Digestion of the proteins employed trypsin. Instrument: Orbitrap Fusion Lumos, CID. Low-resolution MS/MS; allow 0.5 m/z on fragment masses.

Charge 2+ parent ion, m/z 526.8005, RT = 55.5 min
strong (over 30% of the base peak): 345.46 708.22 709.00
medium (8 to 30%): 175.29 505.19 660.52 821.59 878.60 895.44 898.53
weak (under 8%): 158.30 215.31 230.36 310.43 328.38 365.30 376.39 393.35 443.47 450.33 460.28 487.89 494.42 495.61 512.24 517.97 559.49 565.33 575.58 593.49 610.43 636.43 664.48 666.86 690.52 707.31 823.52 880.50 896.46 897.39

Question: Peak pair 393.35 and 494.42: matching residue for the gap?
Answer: Gap 101.07: threonine (T), residue mass 101.05.

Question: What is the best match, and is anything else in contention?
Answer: [TMT6plex]-YTVDLGR
Confidence: 0.99

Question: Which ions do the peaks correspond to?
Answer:
y1-NH3+: 158.30
y1+: 175.29
y2-NH3+: 215.31
y3-NH3+: 328.38
y3+: 345.46
a1+: 365.30
b1+: 393.35
y4+: 460.28
b2+: 494.42
b2+ 13C: 495.61
precursor-H2O++: 517.97
y5+: 559.49
b3+: 593.49
y6+: 660.52
b4-H2O+: 690.52
b5+: 821.59
b6+: 878.60

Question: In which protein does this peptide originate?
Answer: Polymeric immunoglobulin receptor (PIGR, P01833), residues 140 to 146.